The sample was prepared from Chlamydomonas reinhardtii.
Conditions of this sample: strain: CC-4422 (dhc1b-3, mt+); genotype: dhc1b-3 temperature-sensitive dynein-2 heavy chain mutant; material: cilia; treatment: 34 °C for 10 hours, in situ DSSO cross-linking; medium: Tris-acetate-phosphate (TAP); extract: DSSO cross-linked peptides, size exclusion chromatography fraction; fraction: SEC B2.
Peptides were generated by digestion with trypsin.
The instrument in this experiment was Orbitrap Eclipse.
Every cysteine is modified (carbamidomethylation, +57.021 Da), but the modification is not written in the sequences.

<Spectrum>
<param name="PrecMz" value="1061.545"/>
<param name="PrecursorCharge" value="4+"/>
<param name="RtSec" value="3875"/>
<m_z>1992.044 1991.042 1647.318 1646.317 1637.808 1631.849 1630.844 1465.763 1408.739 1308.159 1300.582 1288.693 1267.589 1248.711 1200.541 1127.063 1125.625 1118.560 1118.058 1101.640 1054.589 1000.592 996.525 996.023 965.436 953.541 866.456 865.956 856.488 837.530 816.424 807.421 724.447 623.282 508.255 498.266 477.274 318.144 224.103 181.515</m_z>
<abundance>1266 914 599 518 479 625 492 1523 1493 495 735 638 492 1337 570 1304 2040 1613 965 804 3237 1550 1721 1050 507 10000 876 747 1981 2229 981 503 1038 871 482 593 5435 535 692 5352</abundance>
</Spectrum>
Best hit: RLINNLIYTFCGPSVLEPGYAFSPSGTYATPPEAVVSVR - 90%
Elemental formula: C194H296N48O57S
Calculated monoisotopic mass: 4242.1460 Da
Backbone bonds with an ion: 14 of 38
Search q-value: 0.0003
From protein: Uncharacterized protein (CHLRE_09g392282v5, A0A2K3DE97)
Position in protein: 3780-3818
Organism: Chlamydomonas reinhardtii
Neutral mass: 4242.151 Da
Residues the ladder does not order: R1-L6, P13-E17, P18-S23, P24-T27, P32-R39
Peak annotations: int. PGY (318.144) | y9^2 (477.274) | int. PGYAFS (623.282) | b6 (724.447) | b14-18^2 (816.424) | b7 (837.530) | y8 (856.488) | b15-18^2 (865.956) | b15-18^2 isotope (866.456) | y9 (953.541) | b17^2 (996.023) | b17^2 isotope (996.525) | b8 (1000.592) | y10 (1054.589) | b9 (1101.640) | y22-18^2 (1118.058) | y22-18^2 isotope (1118.560) | y11 (1125.625) | y22^2 (1127.063) | b10 (1248.711) | y12 (1288.693) | b11 (1408.739) | b12 (1465.763) | y16 (1630.844) | b14-18 (1631.849) | b17 (1991.042) | b17 isotope (1992.044)